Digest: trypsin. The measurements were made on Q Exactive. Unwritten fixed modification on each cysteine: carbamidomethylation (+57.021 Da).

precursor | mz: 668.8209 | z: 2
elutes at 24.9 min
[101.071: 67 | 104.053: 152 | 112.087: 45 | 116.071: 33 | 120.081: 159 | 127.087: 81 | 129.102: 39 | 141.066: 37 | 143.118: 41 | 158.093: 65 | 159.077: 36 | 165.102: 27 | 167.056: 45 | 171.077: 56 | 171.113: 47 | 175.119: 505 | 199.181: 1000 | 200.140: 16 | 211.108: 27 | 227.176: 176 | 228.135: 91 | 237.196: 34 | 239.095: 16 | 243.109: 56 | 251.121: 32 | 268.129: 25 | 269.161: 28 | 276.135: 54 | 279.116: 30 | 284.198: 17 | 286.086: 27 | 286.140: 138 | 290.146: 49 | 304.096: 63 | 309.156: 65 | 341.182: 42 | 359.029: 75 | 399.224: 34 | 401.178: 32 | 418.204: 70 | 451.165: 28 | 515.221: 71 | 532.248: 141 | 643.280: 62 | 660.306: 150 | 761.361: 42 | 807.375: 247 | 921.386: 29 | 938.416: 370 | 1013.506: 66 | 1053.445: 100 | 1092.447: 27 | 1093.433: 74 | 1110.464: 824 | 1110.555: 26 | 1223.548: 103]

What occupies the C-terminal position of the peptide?
That is arginine (R).

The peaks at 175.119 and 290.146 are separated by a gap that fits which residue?
Difference 115.027, in line with aspartate (D) (residue mass 115.027).

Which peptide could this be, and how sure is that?
IIGDMFQNQDR
How sure: 0.99

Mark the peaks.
[(175.119, "y1"), (290.146, "y2"), (418.204, "y3"), (532.248, "y4"), (660.306, "y5"), (807.375, "y6"), (938.416, "y7"), (1053.445, "y8"), (1110.464, "y9"), (1223.548, "y10"), (227.176, "b2"), (284.198, "b3"), (399.224, "b4"), (158.093, "y1-NH3"), (401.178, "y3-NH3"), (515.221, "y4-NH3"), (643.280, "y5-NH3"), (921.386, "y7-NH3"), (1092.447, "y9-H2O"), (1093.433, "y9-NH3"), (199.181, "a2"), (143.118, "internal-IG-CO"), (171.113, "internal-IG"), (243.109, "internal-QN"), (251.121, "internal-MF-CO"), (276.135, "internal-FQ"), (279.116, "internal-MF"), (286.140, "internal-IGD"), (304.096, "internal-GDM"), (451.165, "internal-GDMF"), (101.071, "Q immonium"), (104.053, "M immonium"), (112.087, "R-NH3 immonium"), (120.081, "F immonium")]

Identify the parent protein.
peptidylprolyl isomerase (FKBP10, A0A9L0T2S0), residues 507 to 517.

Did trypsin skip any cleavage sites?
The peptide contains none.

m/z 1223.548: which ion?
At m/z 1223.548 the ion is y10, which denotes the last 10 residues (IGDMFQNQDR), charge 1+.